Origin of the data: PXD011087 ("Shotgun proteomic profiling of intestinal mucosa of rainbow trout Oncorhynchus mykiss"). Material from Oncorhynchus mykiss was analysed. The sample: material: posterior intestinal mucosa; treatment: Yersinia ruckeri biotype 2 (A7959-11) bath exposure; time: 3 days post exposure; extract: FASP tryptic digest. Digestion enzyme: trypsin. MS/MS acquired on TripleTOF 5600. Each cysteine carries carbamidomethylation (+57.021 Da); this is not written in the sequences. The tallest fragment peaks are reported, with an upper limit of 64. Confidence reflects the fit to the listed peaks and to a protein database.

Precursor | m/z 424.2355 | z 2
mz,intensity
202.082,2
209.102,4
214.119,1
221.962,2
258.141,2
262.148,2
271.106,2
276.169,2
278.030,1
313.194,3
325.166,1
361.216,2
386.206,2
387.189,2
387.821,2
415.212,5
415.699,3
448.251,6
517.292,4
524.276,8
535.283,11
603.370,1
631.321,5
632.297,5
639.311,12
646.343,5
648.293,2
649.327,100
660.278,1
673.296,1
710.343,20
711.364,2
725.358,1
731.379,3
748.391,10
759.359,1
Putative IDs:
- VVNSSVSR, confident
Modified residues: none
Precursor mass error: +0.6 ppm
Explained intensity: 63%
Precursor neutral mass: 846.456 Da
Order not fixed by the main ion series: S7-R8
Peak identities: 262.148 y2 +SR | 361.216 y3 +V | 448.251 y4 +S | 535.283 y5 +S | 649.327 y6 +N | 325.166 y6 2+ | 748.391 y7 +V | 631.321 y6-H2O | 632.297 y6-NH3 | 731.379 y7-NH3 | 202.082 int NS | 214.119 int VN